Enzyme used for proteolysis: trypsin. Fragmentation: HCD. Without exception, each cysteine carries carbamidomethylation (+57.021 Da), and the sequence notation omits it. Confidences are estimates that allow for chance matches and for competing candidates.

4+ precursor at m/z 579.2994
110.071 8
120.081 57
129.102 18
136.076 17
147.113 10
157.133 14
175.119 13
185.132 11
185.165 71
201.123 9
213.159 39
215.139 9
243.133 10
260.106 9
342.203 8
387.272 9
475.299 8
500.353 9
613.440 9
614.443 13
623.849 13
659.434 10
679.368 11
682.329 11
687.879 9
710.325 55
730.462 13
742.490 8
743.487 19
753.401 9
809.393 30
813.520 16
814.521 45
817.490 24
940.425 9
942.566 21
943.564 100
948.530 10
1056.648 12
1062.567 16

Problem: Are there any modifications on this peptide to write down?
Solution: The answer is no.

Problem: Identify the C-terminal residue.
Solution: It is lysine (K).

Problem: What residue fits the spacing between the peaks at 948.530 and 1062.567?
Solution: The spacing of 114.037 matches asparagine (N), whose residue mass is 114.043.

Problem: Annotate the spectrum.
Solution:
- 120.08: immonium F
- 129.10: y1-H2O
- 136.08: immonium Y
- 147.11: y1
- 475.30: y4
- 623.85: y12 2+
- 679.37: y13-NH3 2+
- 682.33: a5
- 687.88: y13 2+
- 710.33: b5
- 730.46: y7
- 753.40: y14 2+
- 809.39: b6
- 817.49: y8
- 940.43: b7
- 948.53: y9
- 1062.57: y10

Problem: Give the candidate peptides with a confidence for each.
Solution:
1. FRYNEVMQALNMSAALTARK, 0.99
Apparently also in the isolation window: VLEAELLVLR, 2+, precursor 577.86. Ions: y1 175.12, b2 213.16, b3 342.20, y3 387.27, y4 500.35, y5 613.44, y7 813.52, y8 942.57